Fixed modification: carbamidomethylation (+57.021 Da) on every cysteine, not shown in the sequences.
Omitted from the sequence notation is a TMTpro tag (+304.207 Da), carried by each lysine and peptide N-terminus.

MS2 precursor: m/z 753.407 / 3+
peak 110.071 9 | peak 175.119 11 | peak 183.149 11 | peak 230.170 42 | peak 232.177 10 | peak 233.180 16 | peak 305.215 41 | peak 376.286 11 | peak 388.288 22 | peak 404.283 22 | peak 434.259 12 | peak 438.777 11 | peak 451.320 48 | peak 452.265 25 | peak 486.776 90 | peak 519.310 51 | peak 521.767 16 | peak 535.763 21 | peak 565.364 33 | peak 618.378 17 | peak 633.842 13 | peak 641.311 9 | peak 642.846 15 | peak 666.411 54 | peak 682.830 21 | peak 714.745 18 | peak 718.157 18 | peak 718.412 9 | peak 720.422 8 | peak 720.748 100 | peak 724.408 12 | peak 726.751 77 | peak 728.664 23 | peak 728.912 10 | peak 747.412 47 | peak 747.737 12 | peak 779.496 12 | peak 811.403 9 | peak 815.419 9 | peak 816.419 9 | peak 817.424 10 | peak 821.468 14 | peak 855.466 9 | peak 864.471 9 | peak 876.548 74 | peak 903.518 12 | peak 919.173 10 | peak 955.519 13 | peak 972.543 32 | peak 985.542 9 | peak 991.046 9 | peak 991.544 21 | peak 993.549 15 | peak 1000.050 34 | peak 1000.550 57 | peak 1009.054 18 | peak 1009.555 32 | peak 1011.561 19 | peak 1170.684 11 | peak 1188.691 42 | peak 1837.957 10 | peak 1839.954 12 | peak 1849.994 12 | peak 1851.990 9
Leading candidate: VDVERS[Phospho]PGGTPLTNK, almost certain
PTMs: phosphorylation on S6 | Share of listed intensity explained: 53% | Bonds covered: 11 of 14 | From protein: Proline-rich protein 11 (PRR11, Q96HE9) | Location: 302-316 | Taxon: Homo sapiens | Observed mass: 2257.199 Da | Residues the ladder does not order: E4-R5, P7-G9
Fragment annotation:
peak 110.071 9 unknown | peak 175.119 11 unknown | peak 183.149 11 unknown | peak 230.170 42 unknown | peak 232.177 10 unknown | peak 233.180 16 unknown | peak 305.215 41 intact tag | peak 376.286 11 a1 | peak 388.288 22 unknown | peak 404.283 22 b1 | peak 434.259 12 unknown | peak 438.777 11 y5²⁺ | peak 451.320 48 y1 | peak 452.265 25 b5²⁺ | peak 486.776 90 b6-H3PO4²⁺ | peak 519.310 51 b2 | peak 521.767 16 unknown | peak 535.763 21 b6²⁺ | peak 565.364 33 y2 | peak 618.378 17 b3 | peak 633.842 13 unknown | peak 641.311 9 b9²⁺ | peak 642.846 15 b10-H3PO4²⁺ | peak 666.411 54 y3 | peak 682.830 21 b10-H2O²⁺ | peak 714.745 18 unknown | peak 718.157 18 unknown | peak 718.412 9 unknown | peak 720.422 8 unknown | peak 720.748 100 prec-H3PO4³⁺ | peak 724.408 12 unknown | peak 726.751 77 unknown | peak 728.664 23 unknown | peak 728.912 10 unknown | peak 747.412 47 unknown | peak 747.737 12 prec-NH3³⁺ | peak 779.496 12 y4 | peak 811.403 9 unknown | peak 815.419 9 unknown | peak 816.419 9 unknown | peak 817.424 10 unknown | peak 821.468 14 y13-H3PO4²⁺ | peak 855.466 9 b14-H3PO4²⁺ | peak 864.471 9 unknown | peak 876.548 74 y5 | peak 903.518 12 b5 | peak 919.173 10 unknown | peak 955.519 13 unknown | peak 972.543 32 b6-H3PO4 | peak 985.542 9 unknown | peak 991.046 9 unknown | peak 991.544 21 unknown | peak 993.549 15 unknown | peak 1000.050 34 unknown | peak 1000.550 57 unknown | peak 1009.054 18 unknown | peak 1009.555 32 unknown | peak 1011.561 19 unknown | peak 1170.684 11 y9-H2O | peak 1188.691 42 y9 | peak 1837.957 10 unknown | peak 1839.954 12 unknown | peak 1849.994 12 unknown | peak 1851.990 9 unknown

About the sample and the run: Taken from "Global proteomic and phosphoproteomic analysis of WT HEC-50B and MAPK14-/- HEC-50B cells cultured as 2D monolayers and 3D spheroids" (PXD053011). Sampled organism(s): Homo sapiens. Sample details: strain: HEC-50B; material: cells; time: 12 days culture; extract: phosphopeptides (Fe-NTA enrichment); mixed conditions: wild type and MAPK14 knockout, 2D monolayer and 3D spheroid; fraction: 4. For digestion, trypsin was used. These are HCD spectra acquired on Orbitrap Exploris 480.